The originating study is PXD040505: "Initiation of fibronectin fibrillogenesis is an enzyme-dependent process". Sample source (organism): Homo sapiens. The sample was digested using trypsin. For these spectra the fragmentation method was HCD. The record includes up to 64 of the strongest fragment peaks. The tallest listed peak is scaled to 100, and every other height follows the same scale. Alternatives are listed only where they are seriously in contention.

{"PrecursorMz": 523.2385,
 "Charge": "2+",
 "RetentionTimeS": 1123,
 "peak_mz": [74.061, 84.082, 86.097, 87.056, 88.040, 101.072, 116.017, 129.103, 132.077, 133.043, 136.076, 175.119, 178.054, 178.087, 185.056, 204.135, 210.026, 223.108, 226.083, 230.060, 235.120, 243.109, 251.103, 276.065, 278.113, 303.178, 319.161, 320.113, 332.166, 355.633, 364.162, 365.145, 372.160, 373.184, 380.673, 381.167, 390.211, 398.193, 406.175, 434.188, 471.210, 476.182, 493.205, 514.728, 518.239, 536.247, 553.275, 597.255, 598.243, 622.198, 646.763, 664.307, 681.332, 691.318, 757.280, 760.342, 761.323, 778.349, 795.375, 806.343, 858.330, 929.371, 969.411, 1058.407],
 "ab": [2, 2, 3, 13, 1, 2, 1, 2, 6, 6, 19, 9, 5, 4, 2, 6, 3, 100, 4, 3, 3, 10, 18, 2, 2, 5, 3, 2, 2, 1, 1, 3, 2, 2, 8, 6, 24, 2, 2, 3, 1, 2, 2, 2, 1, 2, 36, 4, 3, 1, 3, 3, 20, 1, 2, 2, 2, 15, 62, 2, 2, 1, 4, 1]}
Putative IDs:
- SYNQYSQR [0.99]
Chemical formula: C44H64N14O16
Monoisotopic mass: 1044.4625 Da
Error: -0.0 ppm
Intensity explained: 76%
Bonds covered: 6 of 7
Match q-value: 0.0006
Neutral mass: 1044.462 Da
Specificity: one end was not made by the enzyme
Fragment matches: 223.108 -> a2 | 795.375 -> y6 | 553.275 -> y4 | 390.211 -> y3 | 681.332 -> y5 | 136.076 -> imm Y | 251.103 -> b2 | 778.349 -> y6-NH3 | 87.056 -> imm N | 243.109 -> int. NQ | 175.119 -> y1 | 303.178 -> y2 | 664.307 -> y5-NH3 | 365.145 -> b3 | 493.205 -> b4 | 514.728 -> p-NH3++ | 278.113 -> int. YN | 406.175 -> int. YNQ | 536.247 -> y4-NH3 | 101.072 -> imm Q | 332.166 -> y5-H2O++ | 476.182 -> b4-NH3 | 373.184 -> y3-NH3 | 398.193 -> y6++ | 471.210 -> y7-NH3++